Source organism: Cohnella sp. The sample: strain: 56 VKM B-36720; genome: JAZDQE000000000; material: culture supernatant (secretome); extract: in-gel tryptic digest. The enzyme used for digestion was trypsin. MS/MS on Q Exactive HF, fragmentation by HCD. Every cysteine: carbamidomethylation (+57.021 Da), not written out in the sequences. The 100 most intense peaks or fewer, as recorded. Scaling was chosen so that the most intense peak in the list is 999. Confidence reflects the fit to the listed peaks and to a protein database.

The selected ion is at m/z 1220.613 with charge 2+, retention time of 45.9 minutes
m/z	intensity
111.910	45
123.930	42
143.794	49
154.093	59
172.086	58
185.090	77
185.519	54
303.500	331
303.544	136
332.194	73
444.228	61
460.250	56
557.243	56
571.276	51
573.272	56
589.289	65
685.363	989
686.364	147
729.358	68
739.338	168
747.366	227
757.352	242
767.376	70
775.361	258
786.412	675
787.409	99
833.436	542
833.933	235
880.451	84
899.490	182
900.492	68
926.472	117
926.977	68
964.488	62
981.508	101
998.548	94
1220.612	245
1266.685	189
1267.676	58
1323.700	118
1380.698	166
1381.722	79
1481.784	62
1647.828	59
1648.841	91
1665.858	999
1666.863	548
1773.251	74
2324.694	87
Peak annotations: y3 332.19; y4 460.25; y6 685.36; y7 786.41; y8 899.49; y9 998.55; y12 1266.69; y13 1323.70; y15 1481.78; y17 1665.86; y17 2+ 833.44; y18 2+ 926.47; b6 589.29; b7 775.36; y17-H2O 1647.83; y17-NH3 1648.84; b6-H2O 571.28; b7-H2O 757.35; a7 747.37; p 2+ 1220.61; y6 iso1 686.36; y7 iso1 787.41; y17 2+ iso1 833.93; y8 iso1 900.49; y18 2+ iso1 926.98; y17 iso1 1666.86
Assignment: VTTETGWPSTGGPGNVITPQQQGK
Assignment confidence: 99%
Modifications: none
Chemical formula: C105H166N30O37
Share of listed intensity explained: 76%
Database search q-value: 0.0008
From protein: Uncharacterized protein (KB449_06030, A0ABT6TCF1)
Location: 283-306
Observed mass: 2439.211 Da
Residues the ladder does not order: V1-G6, P8-S9, T10-G11, P13-N15, P19-Q20, Q22-K24